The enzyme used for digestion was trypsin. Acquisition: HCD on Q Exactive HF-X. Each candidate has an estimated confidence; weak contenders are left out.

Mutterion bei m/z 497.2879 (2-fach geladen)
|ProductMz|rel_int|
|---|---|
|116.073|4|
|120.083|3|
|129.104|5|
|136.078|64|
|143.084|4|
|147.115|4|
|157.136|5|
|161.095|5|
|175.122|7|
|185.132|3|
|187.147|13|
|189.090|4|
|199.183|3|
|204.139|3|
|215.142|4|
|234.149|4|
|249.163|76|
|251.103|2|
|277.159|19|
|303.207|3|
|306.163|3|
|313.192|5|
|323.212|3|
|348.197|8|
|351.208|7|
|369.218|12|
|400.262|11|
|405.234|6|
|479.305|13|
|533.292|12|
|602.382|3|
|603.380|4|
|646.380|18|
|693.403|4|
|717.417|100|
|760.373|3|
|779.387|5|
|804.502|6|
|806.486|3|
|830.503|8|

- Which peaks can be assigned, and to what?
  y6 (717.417), a2 (249.163), immonium Y (136.078), b2 (277.159), y5 (646.380), y4 (533.292), b3 (348.197), y7 (830.503), y1 (175.122), y3 (405.234), int(IA-28) (157.136), int(ALQ) (313.192), int(IA) (185.132), y2 (306.163)

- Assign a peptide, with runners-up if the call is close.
  YIALQVMR (prob. 99%)

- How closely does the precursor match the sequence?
  A theoretical m/z of 497.2811 puts the error at +13.6 ppm.

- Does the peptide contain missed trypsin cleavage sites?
  Missed cleavages: none.